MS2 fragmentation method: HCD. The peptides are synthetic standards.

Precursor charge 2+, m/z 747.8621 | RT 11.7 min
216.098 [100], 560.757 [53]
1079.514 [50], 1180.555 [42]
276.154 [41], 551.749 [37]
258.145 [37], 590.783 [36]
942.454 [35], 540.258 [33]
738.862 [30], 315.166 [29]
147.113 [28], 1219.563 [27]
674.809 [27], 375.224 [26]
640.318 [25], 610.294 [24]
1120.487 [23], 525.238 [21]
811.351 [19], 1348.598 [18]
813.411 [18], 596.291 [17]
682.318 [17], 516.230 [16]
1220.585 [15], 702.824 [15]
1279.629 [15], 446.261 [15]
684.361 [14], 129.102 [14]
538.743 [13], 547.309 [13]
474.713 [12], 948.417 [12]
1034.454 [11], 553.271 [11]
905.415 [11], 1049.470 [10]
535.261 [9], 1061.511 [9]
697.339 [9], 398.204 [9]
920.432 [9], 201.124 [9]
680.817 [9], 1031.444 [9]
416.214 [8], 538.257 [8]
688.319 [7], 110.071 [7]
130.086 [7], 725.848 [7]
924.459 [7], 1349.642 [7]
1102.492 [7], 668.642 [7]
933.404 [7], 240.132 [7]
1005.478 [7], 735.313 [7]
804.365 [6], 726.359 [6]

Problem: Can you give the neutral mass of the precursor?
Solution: That works out to 1493.710 Da: (m/z − 1.00728) × 2.

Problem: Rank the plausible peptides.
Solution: TNVTHEEHTAVEK - near certain

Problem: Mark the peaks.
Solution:
mz,ion
216.10,b(2)
560.76,b(10) 2+
1079.51,y(9)
1180.56,y(10)
276.15,y(2)
551.75,b(10)-H2O 2+
258.15,y(2)-H2O
590.78,y(10) 2+
942.45,y(8)
540.26,y(9) 2+
738.86,precursor-H2O 2+
315.17,b(3)
147.11,y(1)
1219.56,b(11)
674.81,b(12) 2+
375.22,y(3)
640.32,y(11) 2+
610.29,b(11) 2+
525.24,b(9) 2+
811.35,b(7)
813.41,y(7)
682.32,b(6)
516.23,b(9)-H2O 2+
1279.63,y(11)
446.26,y(4)
684.36,y(6)
129.10,y(1)-H2O
547.31,y(5)
474.71,b(8) 2+
948.42,b(8)
553.27,b(5)
1049.47,b(9)
535.26,b(5)-H2O
1061.51,y(9)-H2O
697.34,y(12) 2+
398.20,b(4)-H2O
201.12,int VT
416.21,b(4)
110.07,immonium H
130.09,y(1)-NH3
1102.49,b(10)-H2O

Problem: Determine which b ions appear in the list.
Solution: b2, b3, b4, b5, b6, b7, b8, b9, b10, b11 and b12.

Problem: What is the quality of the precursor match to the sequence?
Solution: The m/z calculates to 747.8628, so the error is -0.9 ppm.

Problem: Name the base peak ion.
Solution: m/z 216.098 = b(2); the first 2 residues (TN), charge 1+.